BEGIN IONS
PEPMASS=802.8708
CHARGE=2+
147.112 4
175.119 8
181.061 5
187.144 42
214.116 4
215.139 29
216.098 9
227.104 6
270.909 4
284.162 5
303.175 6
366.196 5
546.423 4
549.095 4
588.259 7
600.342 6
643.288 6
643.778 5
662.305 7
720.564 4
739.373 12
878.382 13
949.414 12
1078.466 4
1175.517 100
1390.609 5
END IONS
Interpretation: TLSQPEASETEEQR (prob. 0.99)
Mods: none
Molecular formula: C64H105N19O29
Calculated mass: 1603.7326 Da
Precursor error: -3.4 ppm
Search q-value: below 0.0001
Taxon: Homo sapiens
Peak identities:
175.119: y1
187.144: a2
215.139: b2
216.098: internal SQ
227.104: internal PE
284.162: b3-18
303.175: y2
588.259: y10^2
643.288: y11-18^2
643.778: y11-17^2
662.305: y5
878.382: y7
949.414: y8
1078.466: y9
1175.517: y10
1390.609: y12

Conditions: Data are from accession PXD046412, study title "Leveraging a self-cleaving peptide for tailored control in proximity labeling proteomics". The material is from Homo sapiens. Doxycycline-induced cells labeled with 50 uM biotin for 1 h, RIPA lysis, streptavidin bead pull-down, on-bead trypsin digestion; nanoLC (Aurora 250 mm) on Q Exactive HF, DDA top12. Sample conditions: material: cells; extract: streptavidin pull-down of biotinylated proteins. For digestion, trypsin was used. Source instrument: Q Exactive HF. Where isotope peaks gave a fragment's charge, it was converted to its singly charged m/z.